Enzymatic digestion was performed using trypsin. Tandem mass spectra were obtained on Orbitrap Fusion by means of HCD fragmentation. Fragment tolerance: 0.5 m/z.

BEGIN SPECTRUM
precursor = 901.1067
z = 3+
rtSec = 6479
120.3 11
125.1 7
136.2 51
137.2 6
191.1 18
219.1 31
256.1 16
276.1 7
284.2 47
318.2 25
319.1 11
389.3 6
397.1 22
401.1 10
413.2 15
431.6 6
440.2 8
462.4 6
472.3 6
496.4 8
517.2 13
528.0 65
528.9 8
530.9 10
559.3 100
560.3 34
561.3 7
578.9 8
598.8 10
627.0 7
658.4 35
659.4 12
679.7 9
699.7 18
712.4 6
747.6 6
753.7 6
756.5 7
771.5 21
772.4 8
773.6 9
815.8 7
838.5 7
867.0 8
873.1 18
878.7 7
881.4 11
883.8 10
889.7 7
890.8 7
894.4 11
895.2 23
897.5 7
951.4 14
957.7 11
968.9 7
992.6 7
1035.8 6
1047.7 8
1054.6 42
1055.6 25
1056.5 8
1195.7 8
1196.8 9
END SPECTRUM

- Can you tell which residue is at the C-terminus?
  Lysine (K)

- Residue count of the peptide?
  The peptide is 24 residues long.

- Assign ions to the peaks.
  276.1 is y2 +EK, 462.4 is y3 +W, 559.3 is y4 +P, 658.4 is y5 +V, 771.5 is y6 +I, 957.7 is y7 +W, 1054.6 is y8 +P, 528.0 is y8++, 219.1 is b2 +AF, 318.2 is b3 +V, 389.3 is b4 +A, 517.2 is b6 +GA, 1195.7 is b12, 598.8 is b12++, 699.7 is b14++ +MA, 873.1 is b17++ +SYP, 191.1 is a2, 120.3 is imm(F), 136.2 is imm(Y), 560.3 is y4 isotope, 659.4 is y5 isotope, 772.4 is y6 isotope, 1055.6 is y8 isotope

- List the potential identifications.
  - AFVAGADYTIADMASYPWIVPWEK	0.99